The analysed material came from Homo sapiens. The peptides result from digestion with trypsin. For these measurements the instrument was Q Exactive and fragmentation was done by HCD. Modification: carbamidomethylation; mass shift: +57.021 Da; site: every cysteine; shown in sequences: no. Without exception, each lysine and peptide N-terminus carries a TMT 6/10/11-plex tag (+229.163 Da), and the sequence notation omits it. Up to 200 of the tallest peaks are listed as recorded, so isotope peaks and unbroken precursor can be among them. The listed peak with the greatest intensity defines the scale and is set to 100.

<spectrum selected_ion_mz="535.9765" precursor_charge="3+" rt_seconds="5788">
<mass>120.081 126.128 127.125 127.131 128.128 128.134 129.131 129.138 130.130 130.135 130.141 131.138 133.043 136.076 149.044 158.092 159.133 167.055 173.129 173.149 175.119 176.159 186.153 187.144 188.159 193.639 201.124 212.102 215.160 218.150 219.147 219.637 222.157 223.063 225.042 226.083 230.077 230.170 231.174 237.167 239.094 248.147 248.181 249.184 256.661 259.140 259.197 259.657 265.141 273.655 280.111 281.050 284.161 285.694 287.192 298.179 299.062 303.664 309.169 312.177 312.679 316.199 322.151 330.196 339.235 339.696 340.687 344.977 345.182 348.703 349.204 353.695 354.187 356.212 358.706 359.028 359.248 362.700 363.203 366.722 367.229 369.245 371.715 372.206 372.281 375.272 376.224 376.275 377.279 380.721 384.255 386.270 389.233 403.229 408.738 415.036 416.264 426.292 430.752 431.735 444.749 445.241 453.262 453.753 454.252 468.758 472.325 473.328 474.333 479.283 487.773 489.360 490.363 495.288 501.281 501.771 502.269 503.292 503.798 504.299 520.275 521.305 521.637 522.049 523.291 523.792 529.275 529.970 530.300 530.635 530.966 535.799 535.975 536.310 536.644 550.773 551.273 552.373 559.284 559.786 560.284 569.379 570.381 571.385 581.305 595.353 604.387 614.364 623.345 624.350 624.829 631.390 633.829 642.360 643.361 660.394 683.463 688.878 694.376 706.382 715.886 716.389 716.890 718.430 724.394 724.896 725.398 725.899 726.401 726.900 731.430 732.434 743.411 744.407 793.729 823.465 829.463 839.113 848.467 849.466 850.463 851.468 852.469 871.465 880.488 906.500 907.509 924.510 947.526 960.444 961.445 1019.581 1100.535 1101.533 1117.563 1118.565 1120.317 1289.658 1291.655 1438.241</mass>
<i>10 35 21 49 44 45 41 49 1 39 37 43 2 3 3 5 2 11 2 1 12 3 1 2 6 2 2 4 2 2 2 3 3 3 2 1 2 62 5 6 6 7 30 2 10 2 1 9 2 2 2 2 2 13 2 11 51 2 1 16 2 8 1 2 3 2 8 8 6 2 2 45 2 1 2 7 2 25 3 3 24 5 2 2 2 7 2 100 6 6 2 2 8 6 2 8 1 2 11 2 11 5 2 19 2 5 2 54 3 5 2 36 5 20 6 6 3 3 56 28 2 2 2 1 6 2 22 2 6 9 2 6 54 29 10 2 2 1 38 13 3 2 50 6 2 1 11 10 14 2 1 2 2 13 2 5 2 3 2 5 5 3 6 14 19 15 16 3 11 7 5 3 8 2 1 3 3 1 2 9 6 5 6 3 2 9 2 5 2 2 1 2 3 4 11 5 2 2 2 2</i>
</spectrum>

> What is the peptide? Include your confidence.
1. RCLTQNDLK - secure, 99%

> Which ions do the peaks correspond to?
126.128 is tag reporter | 127.125 is tag reporter | 127.131 is tag reporter | 128.128 is tag reporter | 128.134 is tag reporter | 129.131 is tag reporter | 129.138 is tag reporter | 130.130 is tag reporter | 130.135 is tag reporter | 130.141 is tag reporter | 131.138 is tag reporter | 133.043 is Imm-C(cam) | 193.639 is b1++ | 230.170 is tag ion | 231.174 is tag ion 13C | 265.141 is b2-NH3++ | 273.655 is b2++ | 330.196 is b3++ | 359.248 is y1-NH3 | 371.715 is b4-H2O++ | 372.206 is b4-NH3++ | 376.275 is y1 | 377.279 is y1 13C | 380.721 is b4++ | 386.270 is b1 | 444.749 is b5++ | 489.360 is y2 | 490.363 is y2 13C | 501.771 is b6++ | 502.269 is b6++ 13C | 529.275 is b2-NH3 | 529.970 is precursor-H2O+++ | 530.300 is precursor-NH3+++ | 530.635 is precursor-NH3+++ 13C | 530.966 is precursor-NH3+++ 13C2 | 535.975 is precursor+++ | 536.310 is precursor+++ 13C | 536.644 is precursor+++ 13C2 | 550.773 is b7-NH3++ | 551.273 is b7-NH3++ 13C | 559.284 is b7++ | 559.786 is b7++ 13C | 560.284 is b7++ 13C2 | 604.387 is y3 | 631.390 is a3 | 642.360 is b3-NH3 | 643.361 is b3-NH3 13C | 718.430 is y4 | 743.411 is b4-NH3 | 744.407 is b4-NH3 13C | 829.463 is y5-NH3 | 871.465 is b5-NH3 | 1100.535 is b7-NH3 | 1117.563 is b7 | 1118.565 is b7 13C
Likely interfering peptide: HQQTVTIPPK (3+), giving 473.328 is y2 | 495.288 is b2 | 570.381 is y3 | 623.345 is b3 | 683.463 is y4 | 724.394 is b4 | 823.465 is b5 | 924.510 is b6